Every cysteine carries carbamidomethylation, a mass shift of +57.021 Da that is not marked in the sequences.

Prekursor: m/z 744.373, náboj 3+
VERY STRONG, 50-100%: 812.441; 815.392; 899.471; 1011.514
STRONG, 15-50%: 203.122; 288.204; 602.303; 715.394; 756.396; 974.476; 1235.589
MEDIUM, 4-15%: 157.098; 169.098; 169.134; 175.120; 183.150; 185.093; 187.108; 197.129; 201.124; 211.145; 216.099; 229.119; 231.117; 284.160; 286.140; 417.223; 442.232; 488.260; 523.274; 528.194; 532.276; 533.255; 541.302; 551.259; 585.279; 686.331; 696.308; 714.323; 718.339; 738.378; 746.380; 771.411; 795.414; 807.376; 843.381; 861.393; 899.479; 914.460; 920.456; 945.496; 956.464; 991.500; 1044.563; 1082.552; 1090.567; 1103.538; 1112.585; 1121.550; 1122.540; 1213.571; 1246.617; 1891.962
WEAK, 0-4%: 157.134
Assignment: MVPSSLGVSQYAPVPADEDLR, 99%
Chemical formula: C97H155N25O33S
Explained intensity: 36%
Precursor neutral mass: 2230.097 Da
Residues the ladder does not order: M1-V2, P3-V8, S9-Y11, A16-D17, E18-D19
Fragment matches:
175.120 y1 +R
288.204 y2 +L
532.276 y4 +ED
718.339 y6 +AD
815.392 y7 +P
914.460 y8 +V
1011.514 y9 +P
1082.552 y10 +A
231.117 b2 +MV
771.411 b8
203.122 a2
738.378 precursor-H2O^3
284.160 int VPS
442.232 int PSSLG
528.194 int PADED
541.302 int PSSLGV

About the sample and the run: Source organism: Streptomyces rimosus subsp. rimosus. Recorded for this sample: material: cells. The protease used was trypsin. For these measurements the instrument was Q Exactive HF. Charge deconvolution was applied to those fragments whose charge was readable.